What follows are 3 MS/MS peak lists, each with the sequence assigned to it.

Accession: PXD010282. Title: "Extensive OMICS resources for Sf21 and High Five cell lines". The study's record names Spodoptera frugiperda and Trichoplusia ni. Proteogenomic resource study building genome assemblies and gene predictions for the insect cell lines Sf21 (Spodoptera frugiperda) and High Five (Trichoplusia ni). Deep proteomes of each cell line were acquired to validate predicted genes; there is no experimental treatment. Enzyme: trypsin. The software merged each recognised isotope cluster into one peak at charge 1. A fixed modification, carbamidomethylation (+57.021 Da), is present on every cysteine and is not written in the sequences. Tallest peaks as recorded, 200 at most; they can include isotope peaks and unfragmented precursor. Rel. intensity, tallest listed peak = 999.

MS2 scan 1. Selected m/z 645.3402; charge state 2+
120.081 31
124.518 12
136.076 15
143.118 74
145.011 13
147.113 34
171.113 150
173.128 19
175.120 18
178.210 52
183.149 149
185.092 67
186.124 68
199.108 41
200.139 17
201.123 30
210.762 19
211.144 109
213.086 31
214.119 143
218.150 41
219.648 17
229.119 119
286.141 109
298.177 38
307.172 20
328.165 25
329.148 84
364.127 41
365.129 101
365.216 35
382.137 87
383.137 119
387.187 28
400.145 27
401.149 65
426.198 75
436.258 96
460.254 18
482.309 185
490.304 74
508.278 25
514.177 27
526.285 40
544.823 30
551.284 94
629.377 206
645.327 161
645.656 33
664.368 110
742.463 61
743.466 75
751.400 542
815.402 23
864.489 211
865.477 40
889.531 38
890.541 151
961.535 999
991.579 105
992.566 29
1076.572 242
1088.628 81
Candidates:
- [Carbamyl]-GIDPLSLDAFAK (prob. 0.85)
Cleavages seen: 10 of 11
Marked peaks: y9 961.535; y7 751.400; y10 1076.572; y8 864.489; int PL-CO 183.149; b2 214.119; int ID 229.119; y6 664.368; int PL 211.144; y4 436.258; y5 551.284; b3 329.148; b4 426.198; a2 186.124; int DP-CO 185.092; y2 218.150; int PLSLD 526.285; int PLS 298.177; y3 365.216; y1 147.113; int DP 213.086; imm F 120.081; y2-NH3 201.123; int SLDA 387.187; y2-H2O 200.139

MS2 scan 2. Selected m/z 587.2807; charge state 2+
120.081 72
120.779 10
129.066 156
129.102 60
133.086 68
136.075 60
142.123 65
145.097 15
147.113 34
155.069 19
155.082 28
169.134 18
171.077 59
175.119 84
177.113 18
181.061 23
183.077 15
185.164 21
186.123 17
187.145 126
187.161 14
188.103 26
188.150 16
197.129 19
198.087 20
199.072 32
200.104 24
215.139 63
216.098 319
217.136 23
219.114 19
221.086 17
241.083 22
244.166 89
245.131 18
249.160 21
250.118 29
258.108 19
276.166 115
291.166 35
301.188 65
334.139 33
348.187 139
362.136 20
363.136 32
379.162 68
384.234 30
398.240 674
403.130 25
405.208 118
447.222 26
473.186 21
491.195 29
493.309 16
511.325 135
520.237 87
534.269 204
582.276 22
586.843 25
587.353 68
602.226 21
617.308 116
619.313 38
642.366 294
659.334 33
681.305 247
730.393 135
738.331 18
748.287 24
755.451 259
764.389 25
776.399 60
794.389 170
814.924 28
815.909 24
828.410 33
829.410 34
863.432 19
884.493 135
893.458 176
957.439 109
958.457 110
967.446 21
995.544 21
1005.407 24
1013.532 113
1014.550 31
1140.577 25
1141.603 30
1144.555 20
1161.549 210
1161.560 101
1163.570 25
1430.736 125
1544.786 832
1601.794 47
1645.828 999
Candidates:
- TNYLM[Oxidation]WGSGK as its M+1 isotope (prob. 0.90)
Cleavages seen: 7 of 9
Marked peaks: b2 216.098; y6 681.305; y5 534.269; y8-CH4SO 893.458; y7 794.389; y4 348.187; y7-CH4SO 730.393; y6-CH4SO 617.308; b3 379.162; y1-H2O 129.102; imm Y 136.075; y3 291.166; y1 147.113; b2-NH3 199.072; a2 188.103; b3-NH3 362.136; b2-H2O 198.087; y2-H2O 186.123

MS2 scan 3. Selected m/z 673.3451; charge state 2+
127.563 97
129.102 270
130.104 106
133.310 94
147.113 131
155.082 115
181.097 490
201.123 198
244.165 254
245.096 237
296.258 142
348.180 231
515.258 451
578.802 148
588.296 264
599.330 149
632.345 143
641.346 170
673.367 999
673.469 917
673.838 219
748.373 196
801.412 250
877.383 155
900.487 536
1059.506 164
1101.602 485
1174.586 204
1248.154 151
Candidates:
- M[Oxidation]PSLVNVQESPK as its M+1 isotope (prob. 0.98)
Cleavages seen: 7 of 11; Protein: Uncharacterized protein LOC113505099 (LOC113505099, A0A7E5WSZ9); Position in protein: 38-49
Marked peaks: y8 900.487; b2-CH4SO 181.097; y1-H2O 129.102; y5 588.296; y2 244.165; y7 801.412; b2 245.096; y11++ 599.330; y1 147.113